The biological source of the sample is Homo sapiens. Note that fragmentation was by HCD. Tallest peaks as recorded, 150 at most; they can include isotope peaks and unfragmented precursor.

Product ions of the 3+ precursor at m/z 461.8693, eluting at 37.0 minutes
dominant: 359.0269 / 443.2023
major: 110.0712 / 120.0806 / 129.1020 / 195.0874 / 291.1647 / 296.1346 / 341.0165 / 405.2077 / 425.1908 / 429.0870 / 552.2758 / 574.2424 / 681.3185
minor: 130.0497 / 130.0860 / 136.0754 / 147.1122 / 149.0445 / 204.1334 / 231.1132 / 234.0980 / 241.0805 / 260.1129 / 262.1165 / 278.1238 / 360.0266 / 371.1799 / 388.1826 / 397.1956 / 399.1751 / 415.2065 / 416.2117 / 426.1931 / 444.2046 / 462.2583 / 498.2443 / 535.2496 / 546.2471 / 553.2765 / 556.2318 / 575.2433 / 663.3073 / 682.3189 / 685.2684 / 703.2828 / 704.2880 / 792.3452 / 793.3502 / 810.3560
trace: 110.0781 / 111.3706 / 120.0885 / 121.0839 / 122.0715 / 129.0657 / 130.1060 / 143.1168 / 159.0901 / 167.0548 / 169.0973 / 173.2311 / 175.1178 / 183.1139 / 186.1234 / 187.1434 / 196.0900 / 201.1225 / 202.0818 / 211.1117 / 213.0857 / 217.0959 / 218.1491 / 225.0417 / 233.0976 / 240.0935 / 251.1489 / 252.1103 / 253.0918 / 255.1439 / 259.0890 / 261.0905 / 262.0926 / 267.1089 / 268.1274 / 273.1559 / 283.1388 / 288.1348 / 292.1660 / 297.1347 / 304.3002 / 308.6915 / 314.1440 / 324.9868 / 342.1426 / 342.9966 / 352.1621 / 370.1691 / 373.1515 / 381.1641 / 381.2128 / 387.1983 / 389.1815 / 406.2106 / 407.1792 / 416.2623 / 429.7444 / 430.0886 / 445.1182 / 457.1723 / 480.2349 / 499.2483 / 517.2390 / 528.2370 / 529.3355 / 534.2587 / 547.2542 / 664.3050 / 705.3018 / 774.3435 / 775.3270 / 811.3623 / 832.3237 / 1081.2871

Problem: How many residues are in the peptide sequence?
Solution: A total of 12 residues.

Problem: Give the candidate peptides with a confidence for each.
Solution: HGTFMEEFNSGK
Confidence in the match: 99%

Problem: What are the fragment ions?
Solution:
110.0712: imm(H)
120.0806: imm(F)
121.0839: imm(F) M+1
129.1020: y1-18
130.0860: y1-17
130.1060: y1-18 M+1
147.1122: y1
186.1234: y2-18
195.0874: b2
196.0900: b2 M+1
202.0818: int(NS)
204.1334: y2
241.0805: int(EE-18)
259.0890: int(EE)
261.0905: int(ME)
262.1165: int(FN)
268.1274: y5-17(2+)
273.1559: y3-18
278.1238: b3-18
291.1647: y3
292.1660: y3 M+1
296.1346: b3
297.1347: b3 M+1
387.1983: y4-18
388.1826: y4-17
405.2077: y4
406.2106: y4 M+1
415.2065: a4
416.2117: a4 M+1
425.1908: b4-18
426.1931: b4-18 M+1
443.2023: b4
444.2046: b4 M+1
535.2496: y5-17
546.2471: a5
547.2542: a5 M+1
552.2758: y5
553.2765: y5 M+1
556.2318: b5-18
574.2424: b5
575.2433: b5 M+1
663.3073: y6-18
664.3050: y6-18 M+1
681.3185: y6
682.3189: y6 M+1
685.2684: b6-18
703.2828: b6
704.2880: b6 M+1
792.3452: y7-18
810.3560: y7
811.3623: y7 M+1
832.3237: b7